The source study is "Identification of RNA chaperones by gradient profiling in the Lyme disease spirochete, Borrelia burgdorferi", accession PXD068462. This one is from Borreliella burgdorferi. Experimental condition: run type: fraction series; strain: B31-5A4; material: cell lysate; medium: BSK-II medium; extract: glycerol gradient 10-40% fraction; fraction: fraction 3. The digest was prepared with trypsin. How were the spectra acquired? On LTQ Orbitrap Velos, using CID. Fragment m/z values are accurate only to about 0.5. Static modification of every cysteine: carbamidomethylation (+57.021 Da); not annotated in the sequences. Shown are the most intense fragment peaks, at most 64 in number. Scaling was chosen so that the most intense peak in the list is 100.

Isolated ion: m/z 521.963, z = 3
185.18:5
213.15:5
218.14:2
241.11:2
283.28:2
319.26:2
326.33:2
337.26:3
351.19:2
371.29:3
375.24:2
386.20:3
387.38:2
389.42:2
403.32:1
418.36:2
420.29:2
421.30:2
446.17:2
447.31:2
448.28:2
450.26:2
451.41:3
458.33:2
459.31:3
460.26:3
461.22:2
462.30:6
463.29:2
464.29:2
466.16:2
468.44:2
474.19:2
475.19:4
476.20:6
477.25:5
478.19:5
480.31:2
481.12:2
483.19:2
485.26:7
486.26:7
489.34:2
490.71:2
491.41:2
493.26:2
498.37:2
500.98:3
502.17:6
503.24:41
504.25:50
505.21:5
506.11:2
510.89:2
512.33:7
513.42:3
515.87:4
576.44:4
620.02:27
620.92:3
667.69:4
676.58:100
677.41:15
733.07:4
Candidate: VLLSLDNEYKTLR
Reliability: fairly confident
Other candidates: none found
Matched intensity: 38%; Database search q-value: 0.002; Source protein: Ribosome-recycling factor (frr, O51147); Position in protein: 15-27; Observed mass: 1562.867 Da
Marked peaks: 185.18: a2, 213.15: b2, 371.29: y3-H2O, 462.30: y7(2+), 576.44: y9(2+), 620.02: y10(2+), 676.58: y11(2+), 733.07: y12(2+)